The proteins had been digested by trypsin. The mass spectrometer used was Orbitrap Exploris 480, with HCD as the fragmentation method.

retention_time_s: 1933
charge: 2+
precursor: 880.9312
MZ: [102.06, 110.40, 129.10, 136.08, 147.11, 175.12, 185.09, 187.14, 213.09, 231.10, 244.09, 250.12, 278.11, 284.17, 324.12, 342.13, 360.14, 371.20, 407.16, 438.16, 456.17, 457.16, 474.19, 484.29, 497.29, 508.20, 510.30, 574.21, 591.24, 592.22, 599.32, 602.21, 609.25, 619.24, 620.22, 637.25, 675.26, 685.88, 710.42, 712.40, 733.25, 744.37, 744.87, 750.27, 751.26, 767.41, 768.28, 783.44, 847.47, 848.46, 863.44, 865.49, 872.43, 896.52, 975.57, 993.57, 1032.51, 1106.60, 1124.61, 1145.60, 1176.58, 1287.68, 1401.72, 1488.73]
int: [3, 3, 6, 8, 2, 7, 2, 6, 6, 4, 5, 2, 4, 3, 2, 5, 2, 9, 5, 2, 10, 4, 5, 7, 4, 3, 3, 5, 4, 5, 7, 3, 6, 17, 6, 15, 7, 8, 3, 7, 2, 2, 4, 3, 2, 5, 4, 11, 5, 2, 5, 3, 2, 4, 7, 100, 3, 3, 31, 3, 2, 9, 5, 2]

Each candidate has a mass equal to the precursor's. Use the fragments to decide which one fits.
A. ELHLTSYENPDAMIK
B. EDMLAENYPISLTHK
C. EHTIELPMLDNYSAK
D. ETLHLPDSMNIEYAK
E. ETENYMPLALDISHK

Select E (ETENYMPLALDISHK). How many b and y ions match? 1 for A, 2 for B, 1 for C, 2 for D and 18 for E.

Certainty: confident, 99%
Ions assigned: 147.11 -> y(1); 284.17 -> y(2); 371.20 -> y(3); 484.29 -> y(4); 599.32 -> y(5); 712.40 -> y(6); 783.44 -> y(7); 896.52 -> y(8); 993.57 -> y(9); 497.29 -> y(9)^2; 1124.61 -> y(10); 1287.68 -> y(11); 1401.72 -> y(12); 231.10 -> b(2); 360.14 -> b(3); 474.19 -> b(4); 637.25 -> b(5); 768.28 -> b(6); 129.10 -> y(1)-H2O; 975.57 -> y(9)-H2O; 1106.60 -> y(10)-H2O; 213.09 -> b(2)-H2O; 342.13 -> b(3)-H2O; 456.17 -> b(4)-H2O; 457.16 -> b(4)-NH3; 619.24 -> b(5)-H2O; 620.22 -> b(5)-NH3; 750.27 -> b(6)-H2O; 751.26 -> b(6)-NH3; 102.06 -> a(1); 609.25 -> a(5); 872.43 -> p-NH3^2; 244.09 -> EN internal; 250.12 -> NY-CO internal; 278.11 -> NY internal; 407.16 -> ENY internal; 508.20 -> TENY internal; 510.30 -> PLALD internal; 136.08 -> immonium Y